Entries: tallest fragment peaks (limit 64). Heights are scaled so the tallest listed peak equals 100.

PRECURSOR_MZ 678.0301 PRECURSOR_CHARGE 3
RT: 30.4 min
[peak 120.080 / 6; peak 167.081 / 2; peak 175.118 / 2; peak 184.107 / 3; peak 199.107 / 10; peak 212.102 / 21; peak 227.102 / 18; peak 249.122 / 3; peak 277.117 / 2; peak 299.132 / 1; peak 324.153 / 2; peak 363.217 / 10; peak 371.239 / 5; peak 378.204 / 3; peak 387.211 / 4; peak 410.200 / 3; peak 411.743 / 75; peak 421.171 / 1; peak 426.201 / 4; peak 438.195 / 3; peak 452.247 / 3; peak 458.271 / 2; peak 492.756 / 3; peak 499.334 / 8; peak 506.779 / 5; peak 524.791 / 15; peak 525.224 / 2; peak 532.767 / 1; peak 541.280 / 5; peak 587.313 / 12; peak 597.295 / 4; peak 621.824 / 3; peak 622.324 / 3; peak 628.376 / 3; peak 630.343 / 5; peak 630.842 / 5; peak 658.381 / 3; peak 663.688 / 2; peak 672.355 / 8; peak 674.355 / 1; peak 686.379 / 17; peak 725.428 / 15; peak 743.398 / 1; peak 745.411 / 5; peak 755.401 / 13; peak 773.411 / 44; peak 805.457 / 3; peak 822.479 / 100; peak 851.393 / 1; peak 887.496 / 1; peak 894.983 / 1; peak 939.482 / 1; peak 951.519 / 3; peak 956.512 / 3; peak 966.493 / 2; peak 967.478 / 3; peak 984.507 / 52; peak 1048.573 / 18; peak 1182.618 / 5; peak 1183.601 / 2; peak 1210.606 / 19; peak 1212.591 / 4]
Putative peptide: RTSLEVSPNPEPPEKPVR [99%]
Chemical formula: C88H146N26O29; Calculated mass: 2031.0749 Da; Observed mass: 2031.068 Da; Stretches of unproven order: R1-L4, P8-N9, P16-V17
Annotation: y1 175.118, PN-28 internal 184.107, PE-28 internal 199.107, PN internal 212.102, PE internal 227.102, SPN internal 299.132, PEP internal 324.153, y6^2 363.217, y3 371.239, b7-18^2 378.204, b7^2 387.211, y7^2 411.743, PNPE internal 438.195, PPEK internal 452.247, b4 458.271, b9^2 492.756, y4 499.334, y9^2 524.791, b10-17^2 532.767, b10^2 541.280, b5 587.313, b11-17^2 597.295, y11-17^2 621.824, y11-17^2 M+1 622.324, y5 628.376, y11^2 630.343, y11^2 M+1 630.842, a6 658.381, p-17^3 672.355, b6 686.379, y6 725.428, b7-18 755.401, b7 773.411, y7-17 805.457, y7 822.479, y8 951.519, a9 956.512, b9-18 966.493, b9-17 967.478, b9 984.507, y9 1048.573, b11 1210.606

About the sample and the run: Taxonomy: Homo sapiens. Fragmentation used: HCD.